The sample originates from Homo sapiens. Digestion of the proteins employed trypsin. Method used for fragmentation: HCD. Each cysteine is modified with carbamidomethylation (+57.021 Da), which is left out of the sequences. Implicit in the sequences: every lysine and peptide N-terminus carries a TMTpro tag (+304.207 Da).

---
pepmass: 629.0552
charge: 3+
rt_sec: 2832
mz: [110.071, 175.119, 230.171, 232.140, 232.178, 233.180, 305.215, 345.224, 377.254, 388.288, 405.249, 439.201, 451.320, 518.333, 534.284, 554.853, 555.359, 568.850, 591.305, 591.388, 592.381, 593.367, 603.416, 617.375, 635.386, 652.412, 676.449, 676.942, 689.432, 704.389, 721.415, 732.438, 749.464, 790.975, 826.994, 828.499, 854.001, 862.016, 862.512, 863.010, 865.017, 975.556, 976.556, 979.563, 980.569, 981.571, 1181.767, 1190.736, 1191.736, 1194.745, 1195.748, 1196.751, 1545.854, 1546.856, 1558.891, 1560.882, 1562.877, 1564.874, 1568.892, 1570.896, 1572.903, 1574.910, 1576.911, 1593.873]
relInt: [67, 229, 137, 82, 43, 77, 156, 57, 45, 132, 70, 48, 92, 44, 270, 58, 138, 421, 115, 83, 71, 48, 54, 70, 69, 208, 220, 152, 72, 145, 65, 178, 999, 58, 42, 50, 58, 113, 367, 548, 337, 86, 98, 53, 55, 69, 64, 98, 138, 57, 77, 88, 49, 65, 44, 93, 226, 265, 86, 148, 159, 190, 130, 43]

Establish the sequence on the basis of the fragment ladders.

For the precursor at m/z 629.0552 in charge state 3+, the neutral mass is 1884.144 Da.

y series, read from the C-terminus, beginning at water plus a proton (19.018):
y1 175.119: +156.101 = R
y2 232.140: +57.021 = G
y3 345.224: +113.084 = L/I
y5 555.359: +210.135 = possibly L/I + P
y6 652.412: +97.053 = P
y7 749.464: +97.052 = P
y8 1181.767: +432.303 = K(+304.21)
From the end of the y ladder to the whole peptide (MH+): 703.38 = a stretch of undetermined residues

The b-ion series, read from the N-terminus, with a start of 1.007 (one proton):
b(n) 534.284: +533.277 = possibly D + N, after taking off the terminal +304.21
b(n) 591.305: +57.021 = G
b(n) 704.389: +113.084 = L/I

These singly charged ions give only part of the sequence: <533.277>GLKPP<210.135>LGR. L is written for L/I.

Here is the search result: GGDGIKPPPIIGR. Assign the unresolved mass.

The gap of 533.277 is [+304.2071]-GGD, calculated 533.277.
The gap of 210.135 is PI, calculated 210.137.
The whole peptide comes to 1884.144 Da, against 1884.144 measured.

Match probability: 99%
Assignments:
m/z 175.119: y1
m/z 232.140: y2
m/z 305.215: intact tag
m/z 345.224: y3
m/z 405.249: int(PPPI)
m/z 518.333: int(PPPII)
m/z 534.284: b3
m/z 555.359: y5
m/z 568.850: b6^2
m/z 591.305: b4
m/z 591.388: y8^2
m/z 603.416: int(GIK)
m/z 617.375: b7^2
m/z 635.386: y6-NH3
m/z 652.412: y6
m/z 704.389: b5
m/z 732.438: y7-NH3
m/z 749.464: y7
m/z 1181.767: y8